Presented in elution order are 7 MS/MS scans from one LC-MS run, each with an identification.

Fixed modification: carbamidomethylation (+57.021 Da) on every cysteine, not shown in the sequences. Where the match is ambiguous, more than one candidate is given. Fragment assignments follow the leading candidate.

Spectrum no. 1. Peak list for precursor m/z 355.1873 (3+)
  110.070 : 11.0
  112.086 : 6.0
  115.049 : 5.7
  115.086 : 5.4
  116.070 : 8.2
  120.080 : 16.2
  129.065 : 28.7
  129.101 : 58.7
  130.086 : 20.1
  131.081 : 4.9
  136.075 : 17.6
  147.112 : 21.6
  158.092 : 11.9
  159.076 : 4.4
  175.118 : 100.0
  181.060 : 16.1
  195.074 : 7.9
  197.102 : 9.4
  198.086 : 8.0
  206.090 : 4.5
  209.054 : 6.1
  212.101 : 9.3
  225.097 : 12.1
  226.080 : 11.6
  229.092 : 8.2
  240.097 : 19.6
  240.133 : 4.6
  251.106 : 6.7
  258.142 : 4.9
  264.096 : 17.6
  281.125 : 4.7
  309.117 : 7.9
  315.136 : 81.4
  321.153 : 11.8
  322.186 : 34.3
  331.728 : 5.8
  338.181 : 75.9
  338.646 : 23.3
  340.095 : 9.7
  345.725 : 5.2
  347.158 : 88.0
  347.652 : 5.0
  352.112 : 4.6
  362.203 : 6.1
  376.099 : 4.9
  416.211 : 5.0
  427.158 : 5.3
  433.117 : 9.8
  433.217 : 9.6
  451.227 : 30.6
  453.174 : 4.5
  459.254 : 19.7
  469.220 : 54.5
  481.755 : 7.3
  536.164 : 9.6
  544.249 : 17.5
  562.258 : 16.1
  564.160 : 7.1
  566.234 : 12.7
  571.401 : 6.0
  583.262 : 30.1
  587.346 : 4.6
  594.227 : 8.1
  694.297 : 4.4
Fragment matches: 147.11 -> y1; 362.20 -> y3; 459.25 -> y4; 587.35 -> y5; 481.76 -> y9++; 159.08 -> b2; 129.10 -> y1-H2O; 130.09 -> y1-NH3; 258.14 -> y2-NH3; 198.09 -> b3-H2O; 131.08 -> a2; 120.08 -> Imm-F
Ranking:
1) TGGNFKPSQK: highly likely, 90%

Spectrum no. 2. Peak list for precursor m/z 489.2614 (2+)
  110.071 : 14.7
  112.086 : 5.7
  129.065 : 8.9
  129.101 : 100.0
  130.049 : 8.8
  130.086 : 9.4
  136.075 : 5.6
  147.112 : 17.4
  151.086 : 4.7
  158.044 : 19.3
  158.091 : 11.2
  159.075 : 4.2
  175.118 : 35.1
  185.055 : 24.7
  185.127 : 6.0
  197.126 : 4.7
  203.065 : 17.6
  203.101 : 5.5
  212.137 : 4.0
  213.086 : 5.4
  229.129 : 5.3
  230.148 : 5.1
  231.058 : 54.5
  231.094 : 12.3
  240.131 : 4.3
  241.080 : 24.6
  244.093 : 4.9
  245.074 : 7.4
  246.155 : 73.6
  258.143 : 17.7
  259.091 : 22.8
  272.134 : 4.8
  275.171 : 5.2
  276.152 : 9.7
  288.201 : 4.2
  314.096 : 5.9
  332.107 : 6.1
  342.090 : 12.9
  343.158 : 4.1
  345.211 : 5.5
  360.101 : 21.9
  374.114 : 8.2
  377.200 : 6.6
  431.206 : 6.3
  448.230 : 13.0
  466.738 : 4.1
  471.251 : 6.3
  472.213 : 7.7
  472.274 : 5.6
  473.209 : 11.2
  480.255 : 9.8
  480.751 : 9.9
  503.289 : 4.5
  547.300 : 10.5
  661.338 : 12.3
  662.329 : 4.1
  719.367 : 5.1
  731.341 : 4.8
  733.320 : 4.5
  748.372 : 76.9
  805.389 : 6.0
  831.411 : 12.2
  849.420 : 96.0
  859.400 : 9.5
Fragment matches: 175.12 -> y1; 288.20 -> y2; 448.23 -> y3; 547.30 -> y4; 661.34 -> y5; 748.37 -> y6; 849.42 -> y7; 230.15 -> b2; 158.09 -> y1-NH3; 431.21 -> y3-NH3; 731.34 -> y6-NH3; 831.41 -> y7-H2O; 212.14 -> b2-H2O; 480.26 -> p-H2O++; 480.75 -> p-NH3++; 112.09 -> Imm-R-NH3
Ranking:
1) KTSNVCIR: almost certain, 99%

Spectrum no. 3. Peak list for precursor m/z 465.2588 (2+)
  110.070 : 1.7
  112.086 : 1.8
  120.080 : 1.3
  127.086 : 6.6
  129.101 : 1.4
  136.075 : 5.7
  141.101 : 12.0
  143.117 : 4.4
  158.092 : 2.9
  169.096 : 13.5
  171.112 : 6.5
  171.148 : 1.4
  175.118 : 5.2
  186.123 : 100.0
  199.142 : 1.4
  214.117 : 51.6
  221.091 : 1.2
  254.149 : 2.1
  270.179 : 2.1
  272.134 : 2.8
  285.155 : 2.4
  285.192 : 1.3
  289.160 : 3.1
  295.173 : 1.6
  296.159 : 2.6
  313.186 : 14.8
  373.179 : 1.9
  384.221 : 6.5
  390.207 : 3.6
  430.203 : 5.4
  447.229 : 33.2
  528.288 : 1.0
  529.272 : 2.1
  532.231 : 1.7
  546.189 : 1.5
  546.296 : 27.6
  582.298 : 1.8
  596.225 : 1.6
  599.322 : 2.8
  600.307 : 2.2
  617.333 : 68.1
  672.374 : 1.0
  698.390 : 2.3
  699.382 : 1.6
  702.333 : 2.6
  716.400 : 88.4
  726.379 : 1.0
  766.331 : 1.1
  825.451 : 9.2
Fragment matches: 175.12 -> y1; 289.16 -> y3; 390.21 -> y4; 447.23 -> y5; 546.30 -> y6; 617.33 -> y7; 716.40 -> y8; 214.12 -> b2; 313.19 -> b3; 384.22 -> b4; 158.09 -> y1-NH3; 272.13 -> y3-NH3; 373.18 -> y4-NH3; 430.20 -> y5-NH3; 528.29 -> y6-H2O; 529.27 -> y6-NH3; 599.32 -> y7-H2O; 600.31 -> y7-NH3; 295.17 -> b3-H2O; 296.16 -> b3-NH3; 186.12 -> a2; 285.19 -> a3; 143.12 -> internal-VA-CO; 171.11 -> internal-VA; 171.15 -> internal-VV-CO; 199.14 -> internal-VV; 270.18 -> internal-VVA; 112.09 -> Imm-R-NH3
Ranking:
1) NVVAVGTGGR: almost certain, 99%

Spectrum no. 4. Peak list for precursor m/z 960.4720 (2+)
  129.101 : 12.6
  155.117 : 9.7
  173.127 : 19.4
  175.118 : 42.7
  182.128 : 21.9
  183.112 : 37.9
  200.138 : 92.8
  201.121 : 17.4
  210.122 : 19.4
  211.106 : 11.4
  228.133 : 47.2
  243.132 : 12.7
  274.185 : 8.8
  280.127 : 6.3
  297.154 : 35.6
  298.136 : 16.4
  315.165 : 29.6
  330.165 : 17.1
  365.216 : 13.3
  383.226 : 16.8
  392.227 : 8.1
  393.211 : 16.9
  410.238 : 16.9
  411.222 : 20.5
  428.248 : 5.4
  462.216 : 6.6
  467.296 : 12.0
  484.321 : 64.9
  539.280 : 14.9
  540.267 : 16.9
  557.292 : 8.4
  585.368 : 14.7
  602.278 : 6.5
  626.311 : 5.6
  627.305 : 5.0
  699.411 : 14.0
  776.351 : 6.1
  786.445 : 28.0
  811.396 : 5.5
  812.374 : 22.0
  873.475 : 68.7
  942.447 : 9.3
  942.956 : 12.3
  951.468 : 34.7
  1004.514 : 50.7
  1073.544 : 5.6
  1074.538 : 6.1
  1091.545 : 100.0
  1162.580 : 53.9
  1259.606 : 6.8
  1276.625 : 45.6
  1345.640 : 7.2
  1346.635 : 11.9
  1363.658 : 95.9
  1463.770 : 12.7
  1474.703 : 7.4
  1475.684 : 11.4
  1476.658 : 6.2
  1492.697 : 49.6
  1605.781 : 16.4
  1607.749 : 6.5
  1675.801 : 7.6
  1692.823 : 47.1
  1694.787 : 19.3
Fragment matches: 175.12 -> y1; 274.19 -> y2; 484.32 -> y4; 585.37 -> y5; 699.41 -> y6; 786.45 -> y7; 873.48 -> y8; 1004.51 -> y9; 1091.55 -> y10; 1162.58 -> y11; 1276.63 -> y12; 1363.66 -> y13; 1492.70 -> y14; 1605.78 -> y15; 1692.82 -> y16; 228.13 -> b2; 315.17 -> b3; 428.25 -> b4; 557.29 -> b5; 467.30 -> y4-NH3; 1073.54 -> y10-H2O; 1259.61 -> y12-NH3; 1345.64 -> y13-H2O; 1346.64 -> y13-NH3; 1475.68 -> y14-NH3; 1675.80 -> y16-NH3; 210.12 -> b2-H2O; 211.11 -> b2-NH3; 297.15 -> b3-H2O; 298.14 -> b3-NH3; 410.24 -> b4-H2O; 411.22 -> b4-NH3; 539.28 -> b5-H2O; 540.27 -> b5-NH3; 626.31 -> b6-H2O; 811.40 -> b8-H2O; 812.37 -> b8-NH3; 200.14 -> a2; 951.47 -> p-H2O++; 173.13 -> internal-SL-CO; 183.11 -> internal-SL-H2O; 201.12 -> internal-SL; 243.13 -> internal-LE; 330.17 -> internal-SLE; 1074.54 -> y10-H2O 13C
Ranking:
1) QVSLESNASMSSNTPLVR: almost certain, 99%

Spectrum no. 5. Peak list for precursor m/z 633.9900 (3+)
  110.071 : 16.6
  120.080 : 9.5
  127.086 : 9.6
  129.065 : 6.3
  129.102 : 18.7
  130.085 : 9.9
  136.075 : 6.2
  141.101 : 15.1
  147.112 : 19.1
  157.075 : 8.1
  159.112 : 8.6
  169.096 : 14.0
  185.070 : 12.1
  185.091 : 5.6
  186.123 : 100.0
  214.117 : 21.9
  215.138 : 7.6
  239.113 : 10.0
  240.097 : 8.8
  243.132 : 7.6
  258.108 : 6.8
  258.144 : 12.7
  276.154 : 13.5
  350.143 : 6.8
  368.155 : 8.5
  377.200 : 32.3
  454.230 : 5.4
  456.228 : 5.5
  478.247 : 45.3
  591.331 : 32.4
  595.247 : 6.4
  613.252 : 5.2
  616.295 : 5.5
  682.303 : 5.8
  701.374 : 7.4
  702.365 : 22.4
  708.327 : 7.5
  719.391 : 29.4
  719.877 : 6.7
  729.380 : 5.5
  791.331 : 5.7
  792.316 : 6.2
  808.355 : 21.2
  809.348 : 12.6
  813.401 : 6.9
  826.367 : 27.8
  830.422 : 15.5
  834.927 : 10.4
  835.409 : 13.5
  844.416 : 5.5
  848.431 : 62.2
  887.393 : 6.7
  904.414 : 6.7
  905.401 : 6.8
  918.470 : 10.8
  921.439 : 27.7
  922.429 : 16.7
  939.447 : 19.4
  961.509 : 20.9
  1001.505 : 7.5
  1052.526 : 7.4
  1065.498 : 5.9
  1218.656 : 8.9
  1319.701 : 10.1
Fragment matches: 147.11 -> y1; 276.15 -> y2; 377.20 -> y3; 478.25 -> y4; 591.33 -> y5; 719.39 -> y6; 848.43 -> y7; 961.51 -> y8; 1218.66 -> y11; 1319.70 -> y12; 214.12 -> b2; 682.30 -> b6; 826.37 -> b8; 939.45 -> b9; 1052.53 -> b10; 129.10 -> y1-H2O; 130.09 -> y1-NH3; 258.14 -> y2-H2O; 701.37 -> y6-H2O; 702.37 -> y6-NH3; 830.42 -> y7-H2O; 719.88 -> y13-H2O++; 834.93 -> y15-H2O++; 835.41 -> y15-NH3++; 808.36 -> b8-H2O; 921.44 -> b9-H2O; 922.43 -> b9-NH3; 186.12 -> a2; 215.14 -> internal-LT; 239.11 -> internal-TH; 240.10 -> internal-EQ-H2O; 243.13 -> internal-IE; 258.11 -> internal-EQ; 350.14 -> internal-ETH-H2O; 368.16 -> internal-ETH; 110.07 -> Imm-H
Ranking:
1) NVETHTGSLIEQLTTEK: almost certain, 99%

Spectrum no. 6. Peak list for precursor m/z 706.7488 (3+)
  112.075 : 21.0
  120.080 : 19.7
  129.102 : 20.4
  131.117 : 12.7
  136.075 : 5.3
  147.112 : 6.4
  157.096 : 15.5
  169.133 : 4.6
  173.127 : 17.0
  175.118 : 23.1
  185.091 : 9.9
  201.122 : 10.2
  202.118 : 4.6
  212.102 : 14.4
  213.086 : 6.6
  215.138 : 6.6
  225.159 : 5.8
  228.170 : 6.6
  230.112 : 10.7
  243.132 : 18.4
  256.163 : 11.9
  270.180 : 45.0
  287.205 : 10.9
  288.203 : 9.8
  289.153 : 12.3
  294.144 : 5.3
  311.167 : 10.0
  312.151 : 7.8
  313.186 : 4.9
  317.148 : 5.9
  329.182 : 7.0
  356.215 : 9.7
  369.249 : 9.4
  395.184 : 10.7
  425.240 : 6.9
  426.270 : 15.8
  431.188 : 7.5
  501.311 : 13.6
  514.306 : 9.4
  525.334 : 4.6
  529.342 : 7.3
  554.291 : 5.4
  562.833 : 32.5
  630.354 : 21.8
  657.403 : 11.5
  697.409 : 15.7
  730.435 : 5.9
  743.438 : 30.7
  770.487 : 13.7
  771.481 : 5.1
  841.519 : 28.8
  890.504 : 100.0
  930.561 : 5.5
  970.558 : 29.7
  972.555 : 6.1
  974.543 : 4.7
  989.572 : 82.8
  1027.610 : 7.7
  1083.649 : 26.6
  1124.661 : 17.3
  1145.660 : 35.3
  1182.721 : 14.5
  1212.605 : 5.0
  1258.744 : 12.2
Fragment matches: 147.11 -> y1; 730.44 -> y7; 930.56 -> y9; 1027.61 -> y10; 514.31 -> y10++; 1124.66 -> y11; 562.83 -> y11++; 243.13 -> b2; 356.22 -> b3; 129.10 -> y1-H2O; 201.12 -> y4-NH3++; 215.14 -> a2
Ranking:
1) LELIPDVTIPPSIAQLTGLK: highly likely, 90%

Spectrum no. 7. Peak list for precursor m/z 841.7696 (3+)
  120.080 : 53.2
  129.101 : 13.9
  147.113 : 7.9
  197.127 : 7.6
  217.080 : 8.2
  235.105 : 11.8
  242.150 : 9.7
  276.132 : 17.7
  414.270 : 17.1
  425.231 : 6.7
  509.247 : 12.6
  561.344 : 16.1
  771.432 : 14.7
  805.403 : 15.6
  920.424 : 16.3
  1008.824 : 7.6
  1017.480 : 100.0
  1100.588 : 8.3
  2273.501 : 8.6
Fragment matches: 147.11 -> y1; 414.27 -> y4; 561.34 -> y5; 805.40 -> y7; 920.42 -> y8; 1017.48 -> y9; 509.25 -> y9++; 242.15 -> b2; 129.10 -> y1-H2O; 425.23 -> b4-NH3; 771.43 -> b7-H2O; 1100.59 -> b10-H2O; 217.08 -> internal-TD; 235.11 -> internal-SF; 276.13 -> internal-FQ; 120.08 -> Imm-F
Ranking:
1) QLLSFLSITDFQLPDEDFGPLK: highly likely, 90%

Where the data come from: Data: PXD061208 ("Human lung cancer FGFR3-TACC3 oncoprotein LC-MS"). Biological source: Homo sapiens. The study looks for interaction partners that may mediate oncogenesis driven by the FGFR3-TACC3 fusion in lung cancer. FLAG immunoprecipitates from A549 cells expressing FGFR3 or one of two FGFR3-TACC3 fusion variants (FTS, FTL) were analysed by label-free quantitative proteomics. Proteolysis was carried out with trypsin. Run on Orbitrap Exploris 480, fragmented with HCD.